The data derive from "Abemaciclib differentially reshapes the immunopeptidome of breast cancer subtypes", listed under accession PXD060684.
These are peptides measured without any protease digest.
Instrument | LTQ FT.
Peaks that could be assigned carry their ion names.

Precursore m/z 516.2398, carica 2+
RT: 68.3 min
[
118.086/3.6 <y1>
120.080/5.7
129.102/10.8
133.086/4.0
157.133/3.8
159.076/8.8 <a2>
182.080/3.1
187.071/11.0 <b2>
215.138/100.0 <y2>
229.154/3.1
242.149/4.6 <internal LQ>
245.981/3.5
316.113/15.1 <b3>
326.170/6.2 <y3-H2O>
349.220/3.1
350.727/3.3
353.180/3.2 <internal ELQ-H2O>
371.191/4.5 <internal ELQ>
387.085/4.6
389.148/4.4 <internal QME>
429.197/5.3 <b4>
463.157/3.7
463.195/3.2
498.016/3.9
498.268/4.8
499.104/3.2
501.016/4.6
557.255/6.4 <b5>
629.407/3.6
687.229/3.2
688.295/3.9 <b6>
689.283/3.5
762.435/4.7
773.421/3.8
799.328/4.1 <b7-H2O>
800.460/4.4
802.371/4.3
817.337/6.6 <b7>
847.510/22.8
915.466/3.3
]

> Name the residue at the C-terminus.
It is valine (V).

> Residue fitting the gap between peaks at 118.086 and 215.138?
The gap is 97.052, which matches proline (P), residue mass 97.053.

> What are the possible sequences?
1. GEELQMEPV, very high, 99%

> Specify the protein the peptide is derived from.
Prenylated Rab acceptor protein 1 (RABAC1, Q9UI14), residues 177 to 185.

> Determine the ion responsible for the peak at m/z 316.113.
m/z 316.113 = b3; the first 3 residues (GEE), charge 1+.

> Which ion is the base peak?
Identity of m/z 215.138: y2 - the last 2 residues (PV), charge 1+.

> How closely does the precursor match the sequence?
The mass error is +0.9 ppm, as the calculated m/z is 516.2393.